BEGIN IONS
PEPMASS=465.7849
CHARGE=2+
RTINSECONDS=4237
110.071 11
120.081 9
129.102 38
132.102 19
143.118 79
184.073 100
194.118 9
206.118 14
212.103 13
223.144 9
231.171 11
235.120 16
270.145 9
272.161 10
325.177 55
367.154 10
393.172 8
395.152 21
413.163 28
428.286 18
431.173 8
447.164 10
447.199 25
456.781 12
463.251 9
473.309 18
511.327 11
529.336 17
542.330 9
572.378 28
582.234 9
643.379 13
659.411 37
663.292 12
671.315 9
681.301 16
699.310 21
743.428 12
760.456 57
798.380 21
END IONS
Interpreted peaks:
y4	473.309
y5	572.378
y6	659.411
y7	760.456
b3	272.161
y7-NH3	743.428
a2	143.118
precursor-H2O++	456.781
internal SVKI	428.286
Putative peptide: GLTSVKINV (near certain)
Calculated monoisotopic mass: 929.5546 Da
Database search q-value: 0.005
Source protein: Protocadherin Fat 1 (FAT1, Q14517)
Residues: 1961-1969
Protein's organism: Homo sapiens
Observed mass: 929.555 Da
Stretches of unproven order: G1-L2, K6-V9

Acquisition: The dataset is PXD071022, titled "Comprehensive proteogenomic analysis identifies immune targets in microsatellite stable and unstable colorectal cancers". The specimen is from Homo sapiens. Recorded for this sample: material: primary tumor tissue (rectum); clinical group: rectum adenocarcinoma; extract: HLA class I peptides (W6/32 immunoprecipitation). Data were acquired on peptides that had not been treated with a protease. Instrument of acquisition: Orbitrap Ascend.